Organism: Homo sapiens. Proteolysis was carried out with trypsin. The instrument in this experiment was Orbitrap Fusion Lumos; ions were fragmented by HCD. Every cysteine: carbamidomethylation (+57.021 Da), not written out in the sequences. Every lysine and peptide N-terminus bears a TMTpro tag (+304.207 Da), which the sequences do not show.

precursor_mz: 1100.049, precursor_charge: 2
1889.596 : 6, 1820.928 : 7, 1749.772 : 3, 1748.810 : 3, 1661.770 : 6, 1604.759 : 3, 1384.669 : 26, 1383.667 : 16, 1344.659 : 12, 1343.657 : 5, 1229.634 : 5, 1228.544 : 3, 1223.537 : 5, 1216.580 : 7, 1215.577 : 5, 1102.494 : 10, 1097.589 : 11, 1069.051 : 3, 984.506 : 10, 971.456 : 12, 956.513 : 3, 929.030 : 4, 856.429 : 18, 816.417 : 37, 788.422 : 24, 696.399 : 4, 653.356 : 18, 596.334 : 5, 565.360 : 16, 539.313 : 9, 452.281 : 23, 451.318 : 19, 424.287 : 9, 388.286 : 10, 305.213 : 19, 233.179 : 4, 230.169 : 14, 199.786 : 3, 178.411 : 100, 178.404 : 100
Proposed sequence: FSGGYPALMDCMNK (secure)
Elemental formula: C84[13C]14H153N19[15N]4O27S3
Calculated mass: 2198.0819 Da
Bonds covered: 12 of 13
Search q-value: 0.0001
Peaks accounted for:
| m/z | ion |
|---|---|
| 305.213 | intact tag |
| 424.287 | a(1) |
| 451.318 | y(1) |
| 452.281 | b(1) |
| 539.313 | b(2) |
| 565.360 | y(2) |
| 596.334 | b(3) |
| 653.356 | b(4) |
| 696.399 | y(3) |
| 788.422 | a(5) |
| 816.417 | b(5) |
| 856.429 | y(4) |
| 956.513 | a(7) |
| 971.456 | y(5) |
| 984.506 | b(7) |
| 1097.589 | b(8) |
| 1102.494 | y(6) |
| 1215.577 | y(7) |
| 1216.580 | y(7) 13C |
| 1343.657 | b(10) |
| 1383.667 | y(9) |
| 1384.669 | y(9) 13C |